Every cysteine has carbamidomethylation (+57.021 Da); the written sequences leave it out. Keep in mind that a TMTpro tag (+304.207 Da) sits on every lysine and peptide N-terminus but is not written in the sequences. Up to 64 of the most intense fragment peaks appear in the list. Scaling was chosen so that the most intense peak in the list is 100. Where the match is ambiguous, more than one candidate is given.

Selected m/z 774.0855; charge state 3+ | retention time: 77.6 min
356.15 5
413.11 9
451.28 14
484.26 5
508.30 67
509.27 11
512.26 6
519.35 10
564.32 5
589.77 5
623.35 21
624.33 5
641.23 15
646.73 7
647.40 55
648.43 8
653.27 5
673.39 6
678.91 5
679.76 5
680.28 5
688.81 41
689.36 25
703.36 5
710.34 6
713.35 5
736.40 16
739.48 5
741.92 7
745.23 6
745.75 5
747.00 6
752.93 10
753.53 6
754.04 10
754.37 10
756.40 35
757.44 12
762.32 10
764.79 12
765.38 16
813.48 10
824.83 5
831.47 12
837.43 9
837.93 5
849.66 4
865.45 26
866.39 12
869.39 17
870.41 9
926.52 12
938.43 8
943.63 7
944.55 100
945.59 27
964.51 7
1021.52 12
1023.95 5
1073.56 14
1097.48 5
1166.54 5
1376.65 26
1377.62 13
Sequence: TLQPSLPEEGVELDPHVR
Confidence: 99%
Modifications: only the fixed ones
Calculated monoisotopic mass: 2319.2395 Da
Precursor error: -2.1 ppm
Intensity explained: 61%
Bonds covered: 12 of 17
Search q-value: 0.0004
Protein's organism: Homo sapiens
Neutral mass: 2319.235 Da
Order not shown by the fragments: T1-L2, P4-S5, P7-E9, P15-H16
Peak assignments: 508.30 = y4+, 623.35 = y5+, 736.40 = y6+, 865.45 = y7+, 964.51 = y8+, 1021.52 = y9+, 1376.65 = y12+, 688.81 = y12++, 837.43 = y15++, 519.35 = b2+, 647.40 = b3+, 831.47 = b5+, 944.55 = b6+, 678.91 = b10++, 849.66 = b13++, 1023.95 = b16++, 1073.56 = b17++, 813.48 = b5-H2O+, 926.52 = b6-H2O+, 509.27 = y4+ M+1, 624.33 = y5+ M+1, 648.43 = b3+ M+1, 866.39 = y7+ M+1, 945.59 = b6+ M+1, 1377.62 = y12+ M+1

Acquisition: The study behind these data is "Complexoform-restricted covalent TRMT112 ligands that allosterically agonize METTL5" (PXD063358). The sample was sourced from Homo sapiens. Recorded for this sample: strain: Ramos; material: cells; extract: streptavidin enrichment of probe-labelled proteins (protein-directed ABPP); method: TMT multiplex, MS3, Orbitrap; multiplexed conditions: DMSO or competitors FWG-1A, FWG-1B, FWG-2A, FWG-2B (50 µM, 3 h) followed by alkyne probes FWG-3A, FWG-3B, FWG-4A, FWG-4B (10 µM, 1 h); fraction: 05. Protease: trypsin. The technique used to fragment the peptides was CID. Fragment tolerance: 0.5 m/z.